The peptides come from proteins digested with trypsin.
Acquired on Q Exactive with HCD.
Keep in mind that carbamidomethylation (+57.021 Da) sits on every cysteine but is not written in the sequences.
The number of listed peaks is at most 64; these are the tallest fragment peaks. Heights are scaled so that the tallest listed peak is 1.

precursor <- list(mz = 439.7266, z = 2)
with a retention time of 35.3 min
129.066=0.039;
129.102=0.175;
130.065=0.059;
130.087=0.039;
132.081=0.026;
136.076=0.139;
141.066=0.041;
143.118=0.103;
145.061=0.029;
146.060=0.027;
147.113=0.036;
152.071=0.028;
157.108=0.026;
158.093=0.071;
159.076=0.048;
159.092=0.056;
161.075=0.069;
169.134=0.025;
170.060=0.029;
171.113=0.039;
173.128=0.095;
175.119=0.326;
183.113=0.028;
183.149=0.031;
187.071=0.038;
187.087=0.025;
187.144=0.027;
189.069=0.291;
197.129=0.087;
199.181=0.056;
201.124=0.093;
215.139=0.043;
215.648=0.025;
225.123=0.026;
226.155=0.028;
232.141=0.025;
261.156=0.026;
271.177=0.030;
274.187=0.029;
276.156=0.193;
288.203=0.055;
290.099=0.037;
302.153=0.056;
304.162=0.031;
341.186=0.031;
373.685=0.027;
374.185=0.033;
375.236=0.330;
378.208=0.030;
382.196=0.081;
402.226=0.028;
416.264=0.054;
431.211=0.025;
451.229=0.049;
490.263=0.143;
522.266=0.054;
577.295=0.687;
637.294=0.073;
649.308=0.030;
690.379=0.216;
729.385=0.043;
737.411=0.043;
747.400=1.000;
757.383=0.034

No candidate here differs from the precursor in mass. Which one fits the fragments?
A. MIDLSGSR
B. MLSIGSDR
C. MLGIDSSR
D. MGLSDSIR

Best fit: D

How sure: 99%
Identified fragments: [(175.119, "y1"), (288.203, "y2"), (375.236, "y3"), (490.263, "y4"), (577.295, "y5"), (690.379, "y6"), (747.400, "y7"), (189.069, "b2"), (302.153, "b3"), (157.108, "y1-H2O"), (158.093, "y1-NH3"), (271.177, "y2-NH3"), (729.385, "y7-H2O"), (161.075, "a2"), (431.211, "prec-NH3^2"), (143.118, "internal GL-CO"), (171.113, "internal GL"), (173.128, "internal LS-CO"), (183.113, "internal LS-H2O"), (201.124, "internal LS"), (290.099, "internal SDS")]